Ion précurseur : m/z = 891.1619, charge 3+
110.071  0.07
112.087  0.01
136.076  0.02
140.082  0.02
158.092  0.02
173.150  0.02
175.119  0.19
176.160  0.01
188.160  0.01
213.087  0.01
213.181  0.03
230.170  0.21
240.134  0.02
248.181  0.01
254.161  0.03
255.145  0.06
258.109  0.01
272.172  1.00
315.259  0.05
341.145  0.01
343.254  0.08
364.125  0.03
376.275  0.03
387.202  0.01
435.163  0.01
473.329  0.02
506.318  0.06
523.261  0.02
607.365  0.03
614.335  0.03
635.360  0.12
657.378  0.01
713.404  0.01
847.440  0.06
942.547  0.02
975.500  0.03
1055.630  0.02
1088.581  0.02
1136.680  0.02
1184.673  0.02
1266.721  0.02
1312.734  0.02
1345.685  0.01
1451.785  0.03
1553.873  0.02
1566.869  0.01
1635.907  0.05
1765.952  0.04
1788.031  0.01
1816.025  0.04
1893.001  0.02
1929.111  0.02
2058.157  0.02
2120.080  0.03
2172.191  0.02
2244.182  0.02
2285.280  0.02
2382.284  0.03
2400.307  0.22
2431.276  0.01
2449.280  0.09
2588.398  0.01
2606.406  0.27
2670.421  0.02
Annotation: {"175.12": "y1", "272.17": "y2", "387.20": "y3", "607.37": "y8²⁺", "343.25": "b1", "506.32": "b2", "635.36": "b3", "847.44": "b5", "975.50": "b6", "1088.58": "b7", "1345.69": "b9", "1816.03": "b11", "1929.11": "b12", "2058.16": "b13", "2172.19": "b14", "2285.28": "b15", "2400.31": "b16", "158.09": "y1-NH3", "254.16": "y2-H2O", "255.15": "y2-NH3", "1566.87": "y11-NH3", "2382.28": "b16-H2O", "315.26": "a1", "1788.03": "a11", "213.09": "PD internal", "258.11": "QE internal", "341.15": "PDQ internal", "112.09": "imm R-NH3", "136.08": "imm Y", "230.17": "cleaved tag"}
Shortlist: {"(tmt)-LYEPDQLQELK(tmt)IENLDPR": "almost certain"}
Chemical formula: C114[13C]8H197N27[15N]2O37 | Calculated monoisotopic mass: 2670.4634 Da | Bond coverage: 15 of 17 | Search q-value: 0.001 | Neutral mass: 2670.464 Da | Order not fixed by the main ion series: P4-D5, Q8-E9

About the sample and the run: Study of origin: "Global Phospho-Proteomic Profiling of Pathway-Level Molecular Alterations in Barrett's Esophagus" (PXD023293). Sampled organism(s): Homo sapiens. Sample conditions: material: esophageal biopsy; multiplexed: Barrett's esophagus, paired adjacent normal and non-Barrett's control biopsies. Protease used: trypsin. Run on Q Exactive HF-X. The peak lists were processed by MaxQuant, which moves fragments of known charge to their 1+ m/z.